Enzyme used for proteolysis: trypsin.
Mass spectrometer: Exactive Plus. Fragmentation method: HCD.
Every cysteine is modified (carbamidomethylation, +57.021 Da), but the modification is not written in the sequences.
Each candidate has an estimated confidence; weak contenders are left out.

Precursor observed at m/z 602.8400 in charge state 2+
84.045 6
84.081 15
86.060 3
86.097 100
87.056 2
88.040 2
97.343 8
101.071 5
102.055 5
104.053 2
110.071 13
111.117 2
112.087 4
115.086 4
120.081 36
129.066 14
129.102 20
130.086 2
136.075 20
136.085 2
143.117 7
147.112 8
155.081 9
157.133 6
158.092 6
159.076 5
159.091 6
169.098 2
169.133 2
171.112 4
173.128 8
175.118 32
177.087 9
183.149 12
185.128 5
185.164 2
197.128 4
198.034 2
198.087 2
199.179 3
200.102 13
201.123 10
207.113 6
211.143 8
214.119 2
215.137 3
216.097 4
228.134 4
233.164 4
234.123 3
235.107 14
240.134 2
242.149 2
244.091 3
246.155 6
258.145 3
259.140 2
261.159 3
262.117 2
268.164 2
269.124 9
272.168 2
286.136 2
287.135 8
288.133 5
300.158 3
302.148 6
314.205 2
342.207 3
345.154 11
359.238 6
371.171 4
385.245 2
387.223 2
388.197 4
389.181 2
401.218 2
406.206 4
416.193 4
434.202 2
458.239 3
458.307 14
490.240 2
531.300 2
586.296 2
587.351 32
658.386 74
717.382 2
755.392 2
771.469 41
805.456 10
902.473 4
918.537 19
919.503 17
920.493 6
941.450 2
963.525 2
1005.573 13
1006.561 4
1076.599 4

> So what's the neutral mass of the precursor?
1203.665 Da, found by subtracting 1.00728 from the m/z and multiplying the difference by 2.

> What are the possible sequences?
AGASFLAEVLAR
Estimated probability: 0.99
Other candidates: none

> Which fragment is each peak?
84.05 → immonium E-H2O
86.10 → immonium L/I
101.07 → a2
102.06 → immonium E
112.09 → immonium R-NH3
120.08 → immonium F
129.07 → b2
157.13 → internal-LA-CO
158.09 → y1-NH3
159.08 → internal-AS
175.12 → y1
185.13 → internal-LA
198.09 → internal-GAS-H2O
200.10 → b3
207.11 → internal-SF-CO
216.10 → internal-GAS
233.16 → internal-FL-CO
235.11 → internal-SF
246.16 → y2
259.14 → a4
261.16 → internal-FL
269.12 → b4-H2O
287.14 → b4
359.24 → y3
406.21 → a5
416.19 → b5-H2O
434.20 → b5
458.31 → y4
587.35 → y5
658.39 → y6
771.47 → y7
918.54 → y8
1005.57 → y9
1076.60 → y10

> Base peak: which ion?
m/z 86.097 is assigned as immonium L/I, that is, the immonium ion of leucine or isoleucine.

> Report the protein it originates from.
UDP-N-acetylglucosamine--N-acetylmuramyl-(pentapeptide) pyrophosphoryl-undecaprenol N-acetylglucosamine transferase (murG, Q2RK79), residues 273 to 284 (other genes whose proteins hold it: 1).